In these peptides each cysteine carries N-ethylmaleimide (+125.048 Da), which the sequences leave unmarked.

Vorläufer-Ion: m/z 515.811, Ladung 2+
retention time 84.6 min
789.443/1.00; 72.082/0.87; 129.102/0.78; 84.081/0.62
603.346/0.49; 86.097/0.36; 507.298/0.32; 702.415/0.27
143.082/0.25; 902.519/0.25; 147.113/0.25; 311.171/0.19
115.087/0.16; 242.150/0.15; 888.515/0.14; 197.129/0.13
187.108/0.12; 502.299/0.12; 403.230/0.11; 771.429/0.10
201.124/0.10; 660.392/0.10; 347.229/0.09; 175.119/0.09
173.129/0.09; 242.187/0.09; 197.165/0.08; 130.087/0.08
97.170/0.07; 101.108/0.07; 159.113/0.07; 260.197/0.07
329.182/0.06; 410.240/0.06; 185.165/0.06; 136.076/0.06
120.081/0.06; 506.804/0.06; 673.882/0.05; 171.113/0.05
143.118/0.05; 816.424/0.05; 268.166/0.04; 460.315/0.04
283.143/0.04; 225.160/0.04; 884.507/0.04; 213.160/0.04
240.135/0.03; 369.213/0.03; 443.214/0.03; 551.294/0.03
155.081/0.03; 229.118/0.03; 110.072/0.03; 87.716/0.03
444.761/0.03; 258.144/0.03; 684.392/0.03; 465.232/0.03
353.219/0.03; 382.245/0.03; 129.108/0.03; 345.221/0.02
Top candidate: KLEAEISLK
Match probability: 99%
Mods: none | Cleavages seen: 7 of 8 | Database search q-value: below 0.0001 | Source protein: DNA repair protein RAD50 (rad50, Q9W252) | Protein's organism: Drosophila melanogaster | Measured neutral mass: 1029.607 Da | Residues whose order the peaks leave open: A4-E5
Fragment matches: Imm-K-NH3 at 84.081; Imm-L/I at 86.097; a1 at 101.108; y1-H2O at 129.102; y1-NH3 at 130.087; y1 at 147.113; b2-NH3 at 225.160; b2 at 242.187; y2 at 260.197; y3 at 347.229; b3-H2O at 353.219; LEAE internal at 443.214; y4 at 460.315; precursor-H2O^2+ at 506.804; precursor-NH3^2+ at 507.298; y6 at 660.392; b6 at 684.392; b7 at 771.429; y7 at 789.443; b8 at 884.507; y8 at 902.519
Another precursor seems to contribute: AAVSVTVVER (2+, m/z 515.80): b2 at 143.082; y1 at 175.119; b3 at 242.150; b4 at 329.182; y3 at 403.230; y4 at 502.299; y5 at 603.346; y6 at 702.415; y8 at 888.515

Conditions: The sample comes from Drosophila melanogaster. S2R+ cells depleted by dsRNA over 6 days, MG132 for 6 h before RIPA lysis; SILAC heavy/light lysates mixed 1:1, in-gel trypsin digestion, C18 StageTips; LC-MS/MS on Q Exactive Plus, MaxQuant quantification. Sample details: strain: S2R+; material: cells; genotype: control knockdown (lacZ dsRNA). Digestion was done with trypsin. Instrument: Q Exactive Plus; fragmentation: HCD.